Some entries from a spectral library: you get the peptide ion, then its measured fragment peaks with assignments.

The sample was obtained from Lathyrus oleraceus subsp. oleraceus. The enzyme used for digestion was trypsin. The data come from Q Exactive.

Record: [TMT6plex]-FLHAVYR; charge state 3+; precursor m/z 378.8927
110.072	100	immonium H
112.087	2	immonium R-NH3
115.087	2	?
116.071	4	?
120.081	4	immonium F
136.076	26	immonium Y
143.118	5	internal AV-CO
158.092	10	y1-NH3
166.061	2	?
171.113	3	internal AV
173.150	3	?
175.119	26	y1
181.097	1	?
181.108	1	internal HA-CO
186.153	2	?
187.107	1	?
188.160	1	?
206.092	13	?
209.103	5	internal HA
229.167	2	?
230.170	45	tag ion
235.144	5	internal VY-CO
251.150	1	internal LH
251.248	7	?
253.242	8	?
253.255	7	?
255.249	6	?
255.261	3	?
257.256	3	?
257.268	3	?
259.262	2	?
259.274	2	?
263.139	2	internal VY
278.150	2	?
290.161	3	?
292.200	2	?
294.218	1	?
296.161	1	?
303.146	1	?
304.129	1	?
308.172	2	internal HAV
321.155	24	y2-NH3
338.182	12	y2
349.243	32	a1
349.305	1	?
362.748	2	?
376.234	4	?
376.254	3	?
377.238	87	b1
402.214	1	?
405.292	2	?
420.224	2	y3-NH3
437.250	16	y3
446.331	1	?
462.327	20	a2
489.320	2	?
490.322	54	b2
508.288	35	y4
508.326	1	?
599.385	9	a3
627.381	8	b3
645.348	10	y5
677.124	1	?
838.528	4	?
Match confidence: 99%

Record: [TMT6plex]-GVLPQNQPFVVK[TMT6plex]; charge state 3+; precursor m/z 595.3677
115.050	1	?
115.087	7	?
120.081	4	immonium F
132.077	4	?
173.150	1	?
186.153	1	?
198.124	2	internal PQ-CO
208.108	2	?
209.056	2	?
217.134	15	internal PF-CO
219.149	3	?
226.082	4	?
226.119	13	internal PQ
230.170	18	tag ion
243.109	3	internal QN
245.128	15	internal PF
253.249	35	?
255.251	23	?
257.260	11	?
259.197	1	a1
259.268	7	?
277.130	1	?
287.192	11	b1
295.140	1	?
315.259	2	?
323.135	6	?
340.161	7	internal PQN
343.254	2	?
344.197	5	internal PFV
357.188	2	?
358.265	19	a2
375.272	1	?
376.276	30	y1
385.278	2	?
386.260	54	b2
434.167	3	?
451.193	4	?
455.355	2	?
464.795	1	?
468.220	2	internal PQNQ
471.349	13	a3
474.342	1	?
475.344	37	y2
483.783	1	?
498.342	3	?
499.344	100	b3
574.413	21	y3
613.423	6	?
696.461	7	a5
721.481	12	y4
724.455	15	b5
810.503	2	a6
818.534	23	y5
838.498	6	b6
855.522	2	?
929.569	1	y6-NH3
949.535	3	b7-NH3
966.556	3	b7
Match confidence: 99%

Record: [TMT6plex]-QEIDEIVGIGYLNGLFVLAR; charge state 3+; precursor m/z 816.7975
110.071	2	?
120.080	12	immonium F
136.076	16	immonium Y
143.118	4	internal GI-CO
158.092	3	y1-NH3
171.113	3	internal GI
172.071	2	internal NG
175.119	13	y1
193.097	4	internal GY-CO
197.129	2	?
201.123	2	?
219.149	2	internal FV-CO
221.091	2	internal GY
228.134	4	internal LN
229.124	6	?
230.170	10	tag ion
245.077	4	internal DE
246.156	4	y2
247.143	2	internal FV
253.249	13	?
255.253	9	?
257.262	9	?
259.268	7	?
261.160	3	internal LF
285.155	8	internal LNG
289.155	3	?
318.181	5	internal GLF
325.150	2	?
330.234	3	a1
353.218	2	?
358.228	9	b1
376.276	5	?
410.192	4	?
415.198	2	?
428.203	3	?
444.105	2	?
458.308	3	y4
487.271	19	b2
557.303	3	?
600.356	8	b3
605.376	7	y5
661.955	3	?
715.381	46	b4
775.481	12	y7
784.249	2	?
844.425	100	b5
889.525	25	y8
891.426	2	?
929.512	4	a6
955.586	2	?
957.509	37	b6
998.127	2	?
1002.608	16	y9
1056.584	5	b7
1113.598	18	b8
1147.010	3	?
1165.672	6	y10
1222.694	22	y11
1349.397	3	?
1392.801	3	y13
1683.566	3	?
1763.872	4	?
1773.648	4	?
2413.573	4	?
Match confidence: 99%

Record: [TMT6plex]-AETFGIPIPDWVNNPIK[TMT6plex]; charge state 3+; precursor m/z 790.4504
110.071	3	?
116.071	2	?
120.081	9	immonium F
159.092	27	immonium W
167.081	2	?
173.149	2	?
183.149	14	internal IP-CO
185.092	5	internal PD-CO
186.153	2	?
211.144	5	internal IP
212.067	2	?
213.087	22	internal PD
226.118	2	?
229.093	2	internal NN
230.170	26	tag ion
248.181	3	?
253.248	39	?
255.252	28	?
257.260	14	?
258.160	3	?
259.267	8	?
273.212	3	a1
293.710	2	y3(2+)
301.207	6	b1
302.114	3	internal DW
371.171	5	?
376.275	37	y1
381.155	2	?
399.166	17	internal PDW
402.255	3	a2
430.250	15	b2
470.240	3	?
487.272	2	?
489.360	12	y2
498.235	3	internal PDWV
499.344	3	?
503.303	5	a3
513.286	3	b3-H2O
531.297	17	b3
559.329	3	?
568.402	2	y3-H2O
586.412	59	y3
650.371	8	a4
660.356	3	b4-H2O
666.389	8	?
678.365	17	b4
683.421	4	?
700.455	8	y4
707.394	3	a5
717.374	3	b5-H2O
734.387	3	?
735.387	100	b5
797.472	3	y5-NH3
802.466	3	?
814.498	11	y5
820.476	28	a6
825.469	2	?
830.459	3	b6-H2O
848.471	60	b6
913.568	3	y6
945.523	12	b7
1030.609	3	a8
1058.609	9	b8
1311.725	2	y9
Match confidence: 99%

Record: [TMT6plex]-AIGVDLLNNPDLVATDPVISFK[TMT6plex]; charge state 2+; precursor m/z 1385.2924
169.134	5	internal PV-CO
173.150	2	?
175.156	2	?
186.153	3	?
188.160	4	?
197.129	6	internal PV
212.103	2	internal NP
213.087	10	internal PD
229.093	4	internal NN
229.119	3	internal DL
230.170	51	tag ion
253.248	46	?
255.255	51	?
257.260	46	?
259.268	40	?
272.124	3	internal GVD
273.213	17	a1
293.077	2	?
301.207	44	b1
312.155	2	internal DPV
326.171	8	internal PDL
351.312	2	?
376.275	25	y1
379.233	2	?
385.207	3	internal IGVD
386.296	10	a2
397.245	4	internal PVIS
414.292	24	b2
423.186	2	?
425.240	3	internal PDLV
456.245	2	internal DLLN
471.313	32	b3
523.345	15	y2
542.387	10	a4
570.339	2	?
570.381	14	b4
597.326	2	internal PDLVAT
610.376	36	y3
613.425	3	?
685.408	100	b5
723.461	20	y4
759.948	2	?
770.498	6	a6
798.492	32	b6
831.332	2	?
864.630	2	?
883.578	2	a7
911.578	16	b7
919.582	51	y6
1025.614	14	b8
1112.663	2	?
1122.636	2	b9-NH3
1139.669	11	b9
1351.734	6	b11
1642.875	2	?
1694.657	4	?
1711.741	2	?
1985.391	3	?
2091.222	3	?
2095.806	3	?
2197.574	3	?
2299.832	3	?
2646.951	3	?
2700.311	3	?
Match confidence: 99%

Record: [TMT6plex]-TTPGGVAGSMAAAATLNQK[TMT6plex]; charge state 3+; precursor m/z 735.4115
110.072	3	?
136.076	2	?
143.082	5	internal AA
173.150	3	?
175.120	2	?
187.144	3	?
198.087	13	internal AGS-H2O
203.085	2	internal MA
214.119	2	internal GGV
216.098	4	internal AGS
226.119	3	internal AAT-H2O
230.170	32	tag ion
244.129	2	internal AAT
253.251	12	?
255.256	11	?
258.091	2	?
259.267	9	?
274.122	3	internal MAA
297.156	3	?
313.243	2	?
331.218	4	b1
376.275	26	y1
388.239	2	?
404.271	3	a2
421.751	2	?
432.266	18	b2
486.326	2	y2-H2O
487.307	7	y2-NH3
503.295	2	?
504.334	19	y2
530.279	2	?
580.303	6	?
586.340	6	b4
601.351	8	y3-NH3
615.367	2	a5
618.377	36	y3
631.325	4	?
643.361	58	b5
670.409	2	?
714.434	20	y4-NH3
731.461	15	y4
739.422	2	?
742.429	100	b6
813.467	62	b7
832.509	18	y5
870.487	46	b8
886.529	2	?
903.546	14	y6
911.515	3	?
921.503	3	?
929.525	14	a9
939.510	74	b9-H2O
957.521	55	b9
974.584	8	y7
975.496	2	?
994.553	8	?
1045.620	5	y8
1060.569	2	a10
1070.561	16	?
1088.565	9	b10
1116.661	2	y9
1141.588	2	b11-H2O
1159.600	5	b11
1230.644	3	b12
Match confidence: 99%